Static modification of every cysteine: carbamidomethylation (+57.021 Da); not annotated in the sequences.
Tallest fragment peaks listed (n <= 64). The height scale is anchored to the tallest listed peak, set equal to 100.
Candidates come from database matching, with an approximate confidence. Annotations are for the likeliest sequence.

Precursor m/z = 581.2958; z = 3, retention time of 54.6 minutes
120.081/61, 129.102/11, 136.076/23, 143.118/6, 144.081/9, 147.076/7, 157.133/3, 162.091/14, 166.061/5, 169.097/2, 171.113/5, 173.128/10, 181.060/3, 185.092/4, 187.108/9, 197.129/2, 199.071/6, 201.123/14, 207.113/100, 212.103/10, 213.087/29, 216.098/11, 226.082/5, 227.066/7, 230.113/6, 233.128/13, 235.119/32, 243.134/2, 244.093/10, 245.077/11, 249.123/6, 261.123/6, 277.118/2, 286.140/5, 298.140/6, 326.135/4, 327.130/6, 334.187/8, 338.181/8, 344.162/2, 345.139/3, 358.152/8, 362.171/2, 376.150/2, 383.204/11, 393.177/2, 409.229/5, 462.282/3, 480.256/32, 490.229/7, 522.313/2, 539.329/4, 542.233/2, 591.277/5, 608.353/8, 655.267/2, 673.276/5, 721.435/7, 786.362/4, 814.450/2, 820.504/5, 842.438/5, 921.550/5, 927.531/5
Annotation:
  147.08 y1 +Q
  383.20 y3 +HV
  480.26 y4 +P
  608.35 y5 +K
  721.44 y6 +I
  820.50 y7 +V
  921.55 y8 +T
  207.11 a2
  327.13 internal NET-H2O
  334.19 internal PHV
  345.14 internal NET
  462.28 internal KPHV
  120.08 imm F
Interpretation: SFEDVNETVIKPHVQ
Confidence: 99%
Theoretical neutral mass: 1740.8683 Da
Bond coverage: 7 of 14
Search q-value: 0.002
Protein: ADP-ribosylation factor GTPase-activating protein GCS1 (GCS1, P35197)
Position in protein: 260-274
Measured neutral mass: 1740.866 Da
Peptide ends: one end was not made by the enzyme

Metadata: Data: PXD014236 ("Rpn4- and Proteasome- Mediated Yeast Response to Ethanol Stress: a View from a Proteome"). Sampled organism(s): Saccharomyces cerevisiae. Sample details: medium: YPD. The digest was prepared with trypsin. The mass spectrometer was Q Exactive HF.